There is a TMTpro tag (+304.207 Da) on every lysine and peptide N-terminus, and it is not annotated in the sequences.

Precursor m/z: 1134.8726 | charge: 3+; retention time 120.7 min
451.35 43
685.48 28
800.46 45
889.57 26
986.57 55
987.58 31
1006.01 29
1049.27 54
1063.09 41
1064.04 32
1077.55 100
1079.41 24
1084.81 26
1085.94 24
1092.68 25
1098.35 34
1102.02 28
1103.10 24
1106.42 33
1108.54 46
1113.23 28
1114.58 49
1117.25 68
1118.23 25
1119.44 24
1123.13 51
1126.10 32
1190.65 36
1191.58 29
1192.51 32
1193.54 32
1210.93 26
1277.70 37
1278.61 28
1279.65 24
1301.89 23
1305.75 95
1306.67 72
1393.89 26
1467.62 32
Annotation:
y1+ +K	451.35
y3+ +SF	685.48
y4+ +D	800.46
y5+ +W	986.57
y7+ +GF	1190.65
y8+ +S	1277.70
y16++	1049.27
b7+	1079.41
b8+ +L	1192.51
b9+ +L	1305.75
b17++	1063.09
b18++ +S	1106.42
b21++ +GFW	1301.89
b19-H2O++	1126.10
b23-H2O++	1393.89
y5+ 13C	987.58
y7+ 13C	1191.58
y8+ 13C	1278.61
b9+ 13C	1306.67
ID: ADMVNEDLLSDGTSENESGFWDSFK isolated at M+1
Estimated confidence: 90%
Also possible: -
Mods: only the fixed ones
Molecular formula: C135[13C]14H223N31[15N]4O53S
Matched intensity: 50%
Cleavages seen: 9 of 24
Organism: Homo sapiens
Observed mass: 3401.596 Da (M+1 peak)

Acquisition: The sample is from Homo sapiens. Experimental condition: strain: HEK293T; material: cultured cells; extract: AHA-labelled newly synthesized proteins, streptavidin enrichment. Proteolysis was carried out with trypsin. Fragmentation: CID; instrument: Orbitrap Fusion Lumos. Fragment masses are of low resolution, good to about 0.5 m/z.